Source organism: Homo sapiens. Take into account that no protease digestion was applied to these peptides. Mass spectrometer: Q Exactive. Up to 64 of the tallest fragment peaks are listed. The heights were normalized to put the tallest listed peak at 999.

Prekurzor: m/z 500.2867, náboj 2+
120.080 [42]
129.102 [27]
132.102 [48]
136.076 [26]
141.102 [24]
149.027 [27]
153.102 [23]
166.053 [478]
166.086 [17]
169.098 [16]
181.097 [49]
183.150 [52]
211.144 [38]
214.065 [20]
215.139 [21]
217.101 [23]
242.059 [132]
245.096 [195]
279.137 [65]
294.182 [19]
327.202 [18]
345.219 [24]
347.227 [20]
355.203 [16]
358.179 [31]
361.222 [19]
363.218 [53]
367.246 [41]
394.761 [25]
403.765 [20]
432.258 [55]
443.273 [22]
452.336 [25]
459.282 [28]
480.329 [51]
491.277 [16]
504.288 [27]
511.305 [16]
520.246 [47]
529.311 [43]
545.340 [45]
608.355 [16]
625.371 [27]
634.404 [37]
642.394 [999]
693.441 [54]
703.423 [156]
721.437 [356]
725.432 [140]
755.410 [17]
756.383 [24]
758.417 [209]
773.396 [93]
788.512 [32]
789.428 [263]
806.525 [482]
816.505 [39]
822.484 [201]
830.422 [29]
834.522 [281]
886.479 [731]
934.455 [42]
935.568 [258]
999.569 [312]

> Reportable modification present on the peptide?
Yes, modified as follows: oxidation on M3.

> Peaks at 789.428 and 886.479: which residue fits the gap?
Gap 97.051: proline (P), residue mass 97.053.

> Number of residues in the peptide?
Residue count: 9.

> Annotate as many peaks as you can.
mz,ion
132.102,y1
183.150,a2
211.144,b2
294.182,b3-CH4SO
358.179,b3
432.258,y4
491.277,parent-H2O++
545.340,y5
625.371,y6-NH3
642.394,y6
725.432,y7-CH4SO
789.428,y7
822.484,y8-CH4SO
886.479,y8
999.569,parent

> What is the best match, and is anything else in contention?
1. LPM(ox)PLSGRL	99%

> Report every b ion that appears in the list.
b2 and b3.